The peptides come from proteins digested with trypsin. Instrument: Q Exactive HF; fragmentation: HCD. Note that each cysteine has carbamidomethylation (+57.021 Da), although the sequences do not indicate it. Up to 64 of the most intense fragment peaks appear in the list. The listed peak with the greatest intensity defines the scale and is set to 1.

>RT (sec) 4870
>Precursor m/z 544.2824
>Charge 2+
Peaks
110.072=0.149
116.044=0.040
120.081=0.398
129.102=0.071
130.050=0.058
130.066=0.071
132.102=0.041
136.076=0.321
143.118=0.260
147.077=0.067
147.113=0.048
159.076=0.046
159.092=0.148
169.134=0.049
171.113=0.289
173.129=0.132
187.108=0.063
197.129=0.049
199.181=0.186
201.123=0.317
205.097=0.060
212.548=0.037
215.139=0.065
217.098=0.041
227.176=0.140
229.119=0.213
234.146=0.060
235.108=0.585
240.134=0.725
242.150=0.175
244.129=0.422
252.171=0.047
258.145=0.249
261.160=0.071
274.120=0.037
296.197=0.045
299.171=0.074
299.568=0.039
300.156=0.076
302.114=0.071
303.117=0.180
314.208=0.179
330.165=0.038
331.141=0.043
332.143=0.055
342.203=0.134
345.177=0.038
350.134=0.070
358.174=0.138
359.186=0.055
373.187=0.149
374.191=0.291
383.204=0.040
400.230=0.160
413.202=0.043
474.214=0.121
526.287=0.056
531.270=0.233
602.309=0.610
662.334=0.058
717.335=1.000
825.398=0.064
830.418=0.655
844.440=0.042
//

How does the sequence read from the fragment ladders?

With m/z 544.2824 and charge 2+, the precursor has a neutral mass of 1086.550 Da.

With water plus a proton (19.018) as the starting point, the y ladder from the C-terminus reads:
y1 147.077: +128.059 = Q
y2 244.129: +97.052 = P
y3 400.230: +156.101 = R
y4 531.270: +131.040 = M
y5 602.309: +71.039 = A
y6 717.335: +115.026 = D
y7 830.418: +113.083 = L/I
Last y ion to MH+: 257.14 = maybe E + K, or R + T; order not shown

Reading the b ions from the N-terminus, with a proton (1.007) as the start:
b(n) 258.145: +257.138 = maybe E + K, or R + T; order not shown
b(n) 844.440: +586.295 = a gap, not read here
What is left from the last b ion to MH+ less water: 225.11 = maybe P + Q; order not shown

Reading, N- to C-terminus: [257.138]LDAMRPQ (unresolved stretches are given as masses). Mass does not tell L from I, so L stands for either.

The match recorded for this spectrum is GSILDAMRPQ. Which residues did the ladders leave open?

- GSI: calculated 257.138, observed 257.138
Calculated mass 1086.549 Da; observed 1086.550 Da.

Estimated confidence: 99%
Ions assigned: y6+ 717.335 | b3-H2O+ 240.134 | y7+ 830.418 | y5+ 602.309 | y2+ 244.129 | int SI 201.123 | b3+ 258.145 | y4+ 531.270 | int LD 229.119 | int IL-CO 199.181 | int SIL 314.208 | y3+ 400.230 | int IL 227.176 | int ILD 342.203 | int SI-CO 173.129 | int DAMR 474.214 | int LDA 300.156 | y1+ 147.077 | y1-NH3+ 130.050 | int AMR 359.186 | int SIL-H2O 296.197 | b8+ 844.440 | y3-NH3+ 383.204